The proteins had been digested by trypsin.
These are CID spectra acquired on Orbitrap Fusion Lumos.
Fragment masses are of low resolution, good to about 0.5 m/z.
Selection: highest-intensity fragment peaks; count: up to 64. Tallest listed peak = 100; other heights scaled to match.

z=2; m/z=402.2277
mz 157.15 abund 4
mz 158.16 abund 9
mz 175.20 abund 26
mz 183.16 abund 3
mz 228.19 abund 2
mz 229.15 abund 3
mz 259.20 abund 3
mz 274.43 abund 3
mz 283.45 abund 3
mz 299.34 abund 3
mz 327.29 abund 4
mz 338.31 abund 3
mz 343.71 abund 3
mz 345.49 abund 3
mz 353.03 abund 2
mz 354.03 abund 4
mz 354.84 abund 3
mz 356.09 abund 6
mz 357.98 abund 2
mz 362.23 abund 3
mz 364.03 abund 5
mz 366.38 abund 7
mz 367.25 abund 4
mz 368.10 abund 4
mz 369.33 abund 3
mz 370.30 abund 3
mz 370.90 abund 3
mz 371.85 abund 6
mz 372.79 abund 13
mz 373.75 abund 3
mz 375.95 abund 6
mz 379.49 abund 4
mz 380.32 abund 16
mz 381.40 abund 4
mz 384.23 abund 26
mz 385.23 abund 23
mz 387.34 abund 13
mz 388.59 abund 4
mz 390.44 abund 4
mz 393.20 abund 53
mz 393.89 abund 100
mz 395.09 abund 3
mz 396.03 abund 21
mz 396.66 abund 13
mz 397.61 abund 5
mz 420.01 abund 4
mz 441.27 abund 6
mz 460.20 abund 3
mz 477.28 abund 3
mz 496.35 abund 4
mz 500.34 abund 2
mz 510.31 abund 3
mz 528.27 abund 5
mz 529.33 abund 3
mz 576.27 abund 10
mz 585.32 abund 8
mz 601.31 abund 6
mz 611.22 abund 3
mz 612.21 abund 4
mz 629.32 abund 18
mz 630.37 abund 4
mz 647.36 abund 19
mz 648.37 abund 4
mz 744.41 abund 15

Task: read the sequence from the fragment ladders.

The precursor is at m/z 402.2277, its charge is 2+, and its neutral mass is 802.441 Da.

With water plus a proton (19.018) as the starting point, the y ladder from the C-terminus reads:
y1 175.20: +156.18 = R
y(n) 477.28: +302.08 = an unassigned stretch
y(n) 576.27: +98.99 = V
y(n) 647.36: +71.09 = A
From the final y ion to the full peptide (MH+): 156.09 = R

The b series goes from the N-terminus, and its starting value is a proton (1.007):
b2 228.19: +227.18 = perhaps A + R, or K/Q + V, or L/I + N (order unknown)
b3 327.29: +99.10 = V
b4 441.27: +113.98 = N
b5 528.27: +87.00 = S
b6 629.32: +101.05 = T
Between the last b ion and the whole peptide (MH+ - H2O): 156.12 = R

This spectrum was matched to RAVNSTR, which has a computed mass of 802.441 Da.

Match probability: 99%
Labelled peaks: 157.15 y1-H2O, 158.16 y1-NH3, 175.20 y1, 228.19 b2, 327.29 b3, 393.20 parent-H2O++, 441.27 b4, 460.20 y4-NH3, 477.28 y4, 510.31 b5-H2O, 528.27 b5, 576.27 y5, 629.32 b6, 647.36 y6, 648.37 y6 isotope